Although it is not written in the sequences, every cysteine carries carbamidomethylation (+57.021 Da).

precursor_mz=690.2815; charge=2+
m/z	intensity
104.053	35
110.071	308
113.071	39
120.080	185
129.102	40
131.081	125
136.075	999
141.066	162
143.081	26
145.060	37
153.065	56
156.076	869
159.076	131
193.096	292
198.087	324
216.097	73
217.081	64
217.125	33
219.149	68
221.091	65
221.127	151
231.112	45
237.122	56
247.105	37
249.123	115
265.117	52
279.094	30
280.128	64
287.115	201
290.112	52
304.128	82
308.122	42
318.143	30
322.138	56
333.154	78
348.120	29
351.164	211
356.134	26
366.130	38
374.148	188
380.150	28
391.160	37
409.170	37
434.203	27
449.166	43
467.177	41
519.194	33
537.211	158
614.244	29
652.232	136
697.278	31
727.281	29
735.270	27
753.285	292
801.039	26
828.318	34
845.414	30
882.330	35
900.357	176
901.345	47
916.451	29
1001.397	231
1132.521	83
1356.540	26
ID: ASGYTFTDYAM(ox)H [secure]
PTMs: oxidation on M11
Molecular formula: C61H82N14O21S
Bond coverage: 9 of 11
Specificity: one end was not made by the enzyme
Residues whose order the peaks leave open: A1-S2, A10-M11
Annotation:
* 136.075 = Imm-Y
* 156.076 = y1
* 198.087 = b3-H2O
* 110.071 = Imm-H
* 193.096 = GY-CO internal
* 753.285 = y6
* 1001.397 = y8
* 374.148 = y3
* 120.080 = Imm-F
* 900.357 = y7
* 141.066 = b2-H2O
* 537.211 = y4
* 221.127 = TF-CO internal
* 652.232 = y5
* 159.076 = b2
* 131.081 = a2
* 249.123 = TF internal
* 304.128 = GYT-H2O internal
* 216.097 = b3
* 221.091 = GY internal
* 217.081 = TD internal
* 322.138 = GYT internal
* 237.122 = YT-CO internal
* 265.117 = YT internal
* 290.112 = SGY-H2O internal
* 231.112 = TF-H2O internal
* 308.122 = SGY internal
* 409.170 = SGYT internal
* 247.105 = YT-H2O internal
* 145.060 = SG internal
* 104.053 = Imm-M
* 279.094 = DY internal
* 735.270 = y6-H2O

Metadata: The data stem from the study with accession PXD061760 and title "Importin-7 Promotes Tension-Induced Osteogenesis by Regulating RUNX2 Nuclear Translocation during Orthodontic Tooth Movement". Origin (species): Rattus norvegicus. The protease here was trypsin. Instrument of acquisition: Q Exactive. Processing: isotope clusters collapsed and converted to charge 1; other peaks left as measured.